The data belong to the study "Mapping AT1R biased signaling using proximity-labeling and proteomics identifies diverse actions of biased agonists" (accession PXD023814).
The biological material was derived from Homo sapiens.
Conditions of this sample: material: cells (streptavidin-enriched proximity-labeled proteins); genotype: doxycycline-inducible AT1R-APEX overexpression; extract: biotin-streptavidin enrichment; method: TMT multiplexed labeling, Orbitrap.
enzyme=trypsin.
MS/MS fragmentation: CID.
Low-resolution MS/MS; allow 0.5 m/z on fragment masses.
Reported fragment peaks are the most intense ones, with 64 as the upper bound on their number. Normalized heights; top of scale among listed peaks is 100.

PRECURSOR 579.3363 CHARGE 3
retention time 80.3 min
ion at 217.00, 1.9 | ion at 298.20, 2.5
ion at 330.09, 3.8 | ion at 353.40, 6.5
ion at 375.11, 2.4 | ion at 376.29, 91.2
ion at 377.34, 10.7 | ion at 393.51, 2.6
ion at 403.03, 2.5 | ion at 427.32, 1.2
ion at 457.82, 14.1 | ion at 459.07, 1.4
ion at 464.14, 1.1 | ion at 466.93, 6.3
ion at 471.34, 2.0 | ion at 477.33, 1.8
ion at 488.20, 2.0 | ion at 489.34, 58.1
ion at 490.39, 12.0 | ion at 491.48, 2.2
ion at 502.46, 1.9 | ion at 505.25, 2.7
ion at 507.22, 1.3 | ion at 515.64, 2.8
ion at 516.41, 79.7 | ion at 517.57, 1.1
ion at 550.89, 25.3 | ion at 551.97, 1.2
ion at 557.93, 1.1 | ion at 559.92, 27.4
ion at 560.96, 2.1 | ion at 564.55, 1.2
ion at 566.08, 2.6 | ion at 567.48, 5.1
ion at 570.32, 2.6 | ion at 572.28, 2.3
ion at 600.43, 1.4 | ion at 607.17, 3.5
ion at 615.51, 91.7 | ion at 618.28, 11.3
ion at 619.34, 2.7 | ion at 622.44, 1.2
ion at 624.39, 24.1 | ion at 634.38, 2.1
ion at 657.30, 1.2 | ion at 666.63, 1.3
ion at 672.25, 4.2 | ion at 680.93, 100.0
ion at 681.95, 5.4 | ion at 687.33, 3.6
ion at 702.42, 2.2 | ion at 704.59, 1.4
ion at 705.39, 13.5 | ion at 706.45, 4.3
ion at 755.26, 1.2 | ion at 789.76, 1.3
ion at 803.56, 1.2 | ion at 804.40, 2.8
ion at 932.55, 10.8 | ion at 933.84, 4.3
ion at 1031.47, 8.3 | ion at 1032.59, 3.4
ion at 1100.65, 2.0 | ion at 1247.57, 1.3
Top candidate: (tmt)-LDLMTEVSELK(tmt) [confident]
Chemical formula: C71[13C]8H136N14[15N]2O24S; Theoretical neutral mass: 1734.9843 Da; Intensity explained: 88%; Bond coverage: 6 of 10; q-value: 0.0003; From protein: Liprin-beta-2 (PPFIBP2, Q8ND30); Location: 175-185
Matched peaks:
ion at 217.00, 1.9 none | ion at 298.20, 2.5 none
ion at 330.09, 3.8 none | ion at 353.40, 6.5 y4++
ion at 375.11, 2.4 none | ion at 376.29, 91.2 y1
ion at 377.34, 10.7 y1 isotope | ion at 393.51, 2.6 none
ion at 403.03, 2.5 y5++ | ion at 427.32, 1.2 none
ion at 457.82, 14.1 b6-H2O++ | ion at 459.07, 1.4 none
ion at 464.14, 1.1 none | ion at 466.93, 6.3 b6++
ion at 471.34, 2.0 y2-H2O | ion at 477.33, 1.8 none
ion at 488.20, 2.0 none | ion at 489.34, 58.1 y2
ion at 490.39, 12.0 y2 isotope | ion at 491.48, 2.2 none
ion at 502.46, 1.9 none | ion at 505.25, 2.7 none
ion at 507.22, 1.3 none | ion at 515.64, 2.8 none
ion at 516.41, 79.7 b7++ | ion at 517.57, 1.1 none
ion at 550.89, 25.3 b8-H2O++ | ion at 551.97, 1.2 none
ion at 557.93, 1.1 none | ion at 559.92, 27.4 b8++
ion at 560.96, 2.1 none | ion at 564.55, 1.2 none
ion at 566.08, 2.6 none | ion at 567.48, 5.1 none
ion at 570.32, 2.6 none | ion at 572.28, 2.3 none
ion at 600.43, 1.4 none | ion at 607.17, 3.5 none
ion at 615.51, 91.7 b9-H2O++ | ion at 618.28, 11.3 y3
ion at 619.34, 2.7 y3 isotope | ion at 622.44, 1.2 none
ion at 624.39, 24.1 b9++ | ion at 634.38, 2.1 none
ion at 657.30, 1.2 none | ion at 666.63, 1.3 none
ion at 672.25, 4.2 none | ion at 680.93, 100.0 b10++
ion at 681.95, 5.4 none | ion at 687.33, 3.6 y4-H2O
ion at 702.42, 2.2 b4 | ion at 704.59, 1.4 none
ion at 705.39, 13.5 y4 | ion at 706.45, 4.3 y4 isotope
ion at 755.26, 1.2 none | ion at 789.76, 1.3 none
ion at 803.56, 1.2 none | ion at 804.40, 2.8 y5
ion at 932.55, 10.8 b6 | ion at 933.84, 4.3 none
ion at 1031.47, 8.3 b7 | ion at 1032.59, 3.4 b7 isotope
ion at 1100.65, 2.0 b8-H2O | ion at 1247.57, 1.3 b9